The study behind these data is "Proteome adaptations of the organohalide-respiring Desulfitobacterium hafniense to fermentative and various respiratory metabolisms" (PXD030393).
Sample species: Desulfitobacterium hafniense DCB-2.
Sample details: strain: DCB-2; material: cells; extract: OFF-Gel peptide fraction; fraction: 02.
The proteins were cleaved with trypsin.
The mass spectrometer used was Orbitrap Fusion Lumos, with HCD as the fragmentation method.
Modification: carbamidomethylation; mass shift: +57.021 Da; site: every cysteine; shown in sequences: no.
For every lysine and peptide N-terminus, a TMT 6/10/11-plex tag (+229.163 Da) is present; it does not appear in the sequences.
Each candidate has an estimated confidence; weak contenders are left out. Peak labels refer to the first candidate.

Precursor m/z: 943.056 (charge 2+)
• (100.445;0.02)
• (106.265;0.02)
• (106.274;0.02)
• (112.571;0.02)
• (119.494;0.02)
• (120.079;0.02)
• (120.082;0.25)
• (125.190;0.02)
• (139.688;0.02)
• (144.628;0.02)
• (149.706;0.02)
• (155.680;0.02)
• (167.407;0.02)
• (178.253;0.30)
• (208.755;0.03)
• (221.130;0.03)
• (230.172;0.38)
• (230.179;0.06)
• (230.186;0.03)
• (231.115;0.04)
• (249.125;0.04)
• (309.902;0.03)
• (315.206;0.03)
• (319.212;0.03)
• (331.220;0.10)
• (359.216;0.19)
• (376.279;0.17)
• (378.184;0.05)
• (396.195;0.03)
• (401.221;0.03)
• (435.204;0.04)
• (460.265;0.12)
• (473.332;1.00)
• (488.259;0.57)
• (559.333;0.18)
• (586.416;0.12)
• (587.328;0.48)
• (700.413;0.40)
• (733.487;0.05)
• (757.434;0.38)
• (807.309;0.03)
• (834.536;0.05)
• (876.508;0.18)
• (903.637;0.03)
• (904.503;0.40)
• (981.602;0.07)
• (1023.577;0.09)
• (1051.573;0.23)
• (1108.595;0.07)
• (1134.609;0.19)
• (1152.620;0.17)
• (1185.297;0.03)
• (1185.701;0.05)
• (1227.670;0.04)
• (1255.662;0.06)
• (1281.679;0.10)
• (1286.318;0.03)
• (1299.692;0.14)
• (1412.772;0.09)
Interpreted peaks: y1 at 376.279; y2 at 473.332; y3 at 586.416; y4 at 733.487; y5 at 834.536; y6 at 981.602; y8 at 1185.701; b1 at 359.216; b2 at 488.259; b3 at 587.328; b4 at 700.413; b5 at 757.434; b6 at 904.503; b7 at 1051.573; b8 at 1152.620; b9 at 1299.692; b10 at 1412.772; b8-H2O at 1134.609; b9-H2O at 1281.679; a1 at 331.220; a2 at 460.265; a3 at 559.333; a6 at 876.508; a7 at 1023.577; FT-CO internal at 221.130; FT-H2O internal at 231.115; FT internal at 249.125; FFT-H2O internal at 378.184; FFT internal at 396.195; Imm-F at 120.082; cleaved tag at 230.172
Rank 1: EEVLGFFTFLPK (confidence 99%)
PTMs: only the fixed ones; Chemical formula: C87[13C]8H143N15[15N]2O22; Matched intensity: 85%; Cleavages seen: 11 of 11; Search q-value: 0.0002; Species: Desulfitobacterium hafniense; Observed mass: 1884.097 Da; Residues whose order the peaks leave open: none